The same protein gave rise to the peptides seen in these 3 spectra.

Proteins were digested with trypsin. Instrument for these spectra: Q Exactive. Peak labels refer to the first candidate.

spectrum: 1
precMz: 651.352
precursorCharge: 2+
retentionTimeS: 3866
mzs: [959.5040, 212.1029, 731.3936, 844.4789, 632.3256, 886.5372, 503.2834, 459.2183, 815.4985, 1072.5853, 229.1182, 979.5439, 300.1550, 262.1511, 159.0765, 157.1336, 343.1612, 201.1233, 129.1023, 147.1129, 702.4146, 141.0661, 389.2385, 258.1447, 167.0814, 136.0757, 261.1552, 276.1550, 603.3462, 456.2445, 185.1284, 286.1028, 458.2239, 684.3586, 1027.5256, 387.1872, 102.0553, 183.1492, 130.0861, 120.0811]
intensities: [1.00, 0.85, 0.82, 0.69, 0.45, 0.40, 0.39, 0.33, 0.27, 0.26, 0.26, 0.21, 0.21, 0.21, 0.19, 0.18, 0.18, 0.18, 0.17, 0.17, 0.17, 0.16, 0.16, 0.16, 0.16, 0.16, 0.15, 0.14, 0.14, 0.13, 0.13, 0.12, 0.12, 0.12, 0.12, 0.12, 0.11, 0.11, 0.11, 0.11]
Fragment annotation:
| m/z | ion |
|---|---|
| 147.11 | y1+ +K |
| 276.16 | y2+ +E |
| 389.24 | y3+ +L |
| 503.28 | y4+ +N |
| 632.33 | y5+ +E |
| 731.39 | y6+ +V |
| 844.48 | y7+ +I |
| 959.50 | y8+ +D |
| 1072.59 | y9+ +L |
| 159.08 | b2+ +AS |
| 458.22 | b5+ +ALD |
| 129.10 | y1-H2O+ |
| 130.09 | y1-NH3+ |
| 258.14 | y2-H2O+ |
| 141.07 | b2-H2O+ |
| 212.10 | b3-H2O+ |
| 157.13 | AL-CO internal |
| 185.13 | AL internal |
| 201.12 | LD-CO internal |
| 229.12 | LD internal |
| 300.16 | ALD internal |
| 343.16 | VEN internal |
| 387.19 | SALD internal |
| 456.24 | IVEN internal |
| 102.06 | imm. E |
Interpretation: ASALDIVENLEK
Certainty: almost certain, 99%
Competing matches: none close
Another precursor seems to contribute: SSEIALVLLDSR [z=2] - y2+ 262.15, y5+ 603.35, y6+ 702.41, y7+ 815.50, y8+ 886.54

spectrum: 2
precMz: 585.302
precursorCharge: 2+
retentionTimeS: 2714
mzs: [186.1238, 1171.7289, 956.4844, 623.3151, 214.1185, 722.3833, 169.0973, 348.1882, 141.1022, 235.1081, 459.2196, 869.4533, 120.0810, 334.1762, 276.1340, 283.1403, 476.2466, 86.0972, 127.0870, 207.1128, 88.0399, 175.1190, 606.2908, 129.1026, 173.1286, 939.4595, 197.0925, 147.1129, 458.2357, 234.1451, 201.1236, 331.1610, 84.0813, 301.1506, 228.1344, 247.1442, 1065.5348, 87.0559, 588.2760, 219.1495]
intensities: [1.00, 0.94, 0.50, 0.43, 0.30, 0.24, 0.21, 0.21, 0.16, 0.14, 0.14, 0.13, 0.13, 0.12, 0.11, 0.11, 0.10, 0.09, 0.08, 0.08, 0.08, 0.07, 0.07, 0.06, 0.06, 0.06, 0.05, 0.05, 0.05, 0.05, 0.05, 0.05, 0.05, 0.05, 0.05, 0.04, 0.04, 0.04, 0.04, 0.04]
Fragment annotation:
| m/z | ion |
|---|---|
| 147.11 | y1+ +K |
| 234.15 | y2+ +S |
| 348.19 | y3+ +N |
| 476.25 | y4+ +Q |
| 623.32 | y5+ +F |
| 722.38 | y6+ +V |
| 869.45 | y7+ +F |
| 956.48 | y8+ +S |
| 214.12 | b2+ +NV |
| 301.15 | b3+ +S |
| 129.10 | y1-H2O+ |
| 331.16 | y3-NH3+ |
| 458.24 | y4-H2O+ |
| 459.22 | y4-NH3+ |
| 606.29 | y5-NH3+ |
| 939.46 | y8-NH3+ |
| 197.09 | b2-NH3+ |
| 283.14 | b3-H2O+ |
| 87.06 | a1+ |
| 186.12 | a2+ |
| 207.11 | SF-CO internal |
| 219.15 | FV-CO internal |
| 235.11 | SF internal |
| 247.14 | FV internal |
| 276.13 | FQ internal |
| 334.18 | VSF internal |
| 84.08 | imm. K-NH3 |
| 120.08 | imm. F |
Interpretation: NVSFVFQNSK
Certainty: almost certain, 99%
Competing matches: none close

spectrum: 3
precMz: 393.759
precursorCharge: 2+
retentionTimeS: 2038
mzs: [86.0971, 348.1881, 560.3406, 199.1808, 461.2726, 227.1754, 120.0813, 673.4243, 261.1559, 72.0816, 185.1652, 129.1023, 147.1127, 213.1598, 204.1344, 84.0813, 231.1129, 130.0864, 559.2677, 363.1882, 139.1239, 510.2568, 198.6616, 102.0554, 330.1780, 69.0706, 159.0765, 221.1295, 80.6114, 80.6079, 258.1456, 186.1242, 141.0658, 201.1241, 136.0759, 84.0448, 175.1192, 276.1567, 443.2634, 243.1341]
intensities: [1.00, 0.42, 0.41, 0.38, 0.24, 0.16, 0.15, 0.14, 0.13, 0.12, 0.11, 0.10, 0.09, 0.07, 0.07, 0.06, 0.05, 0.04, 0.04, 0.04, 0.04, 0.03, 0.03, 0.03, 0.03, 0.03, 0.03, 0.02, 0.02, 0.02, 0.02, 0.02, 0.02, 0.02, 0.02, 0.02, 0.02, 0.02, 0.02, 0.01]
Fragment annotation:
| m/z | ion |
|---|---|
| 147.11 | y1+ +K |
| 204.13 | y2+ +G |
| 261.16 | y3+ +G |
| 348.19 | y4+ +S |
| 461.27 | y5+ +I |
| 560.34 | y6+ +V |
| 673.42 | y7+ +L |
| 227.18 | b2+ +IL |
| 129.10 | y1-H2O+ |
| 130.09 | y1-NH3+ |
| 186.12 | y2-H2O+ |
| 330.18 | y4-H2O+ |
| 443.26 | y5-H2O+ |
| 199.18 | a2+ |
| 185.17 | LV-CO internal |
| 201.12 | IS internal |
| 213.16 | LV internal |
| 258.15 | ISG internal |
| 72.08 | imm. V |
| 84.08 | imm. K-NH3 |
| 86.10 | imm. L/I |
Interpretation: ILVISGGK
Certainty: almost certain, 99%
Competing matches: none close

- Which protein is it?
  ABC transporter ATP-binding protein (FUT82_14270, A0A0B7GV16, Treponema phagedenis).

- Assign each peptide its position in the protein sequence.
  NVSFVFQNSK (422-431), ASALDIVENLEK (460-471), ILVISGGK (551-558).

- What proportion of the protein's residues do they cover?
  A total of 30 of 598 residues (5%).